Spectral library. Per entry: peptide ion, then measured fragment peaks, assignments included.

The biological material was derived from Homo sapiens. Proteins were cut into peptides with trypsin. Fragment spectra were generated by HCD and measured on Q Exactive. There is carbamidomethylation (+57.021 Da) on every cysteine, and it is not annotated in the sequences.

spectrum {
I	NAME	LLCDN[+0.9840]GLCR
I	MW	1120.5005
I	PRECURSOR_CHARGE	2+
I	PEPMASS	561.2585
 Peak m/z   rel_int assignment
  131.117        34
  133.043       233 imm. C(cam)
  175.119        76        y1
  185.055        31
  199.181       841        a2
  199.197        12
  227.176       203        b2
  230.059        33
  232.928        27
  257.096        20
  259.038        19
  274.122        83 internal LC
  276.065       108 internal CD
  318.123        30    y2-NH3
  335.150       103        y2
  387.207        42        b3
  389.150        20 internal LCD
  391.091        25 internal CDN[+0.9840]
  439.169        80  y7-H2O++
  447.681        33
  448.175       155      y7++
  448.235        47        y3
  504.175        12 internal LCDN[+0.9840]
  504.713        39      y8++
  505.256       438        y4
  509.709        11
  574.277        34
  602.270        47
  603.262        32    y5-NH3
  619.298        92
  620.284       448        y5
  717.300        34    y6-H2O
  734.328        92
  735.310       435        y6
  877.331        48    y7-H2O
  878.311        82    y7-NH3
  894.357       257
  895.342      1000        y7
 1007.442        28
 1008.427       127        y8
}
Estimated confidence: 99%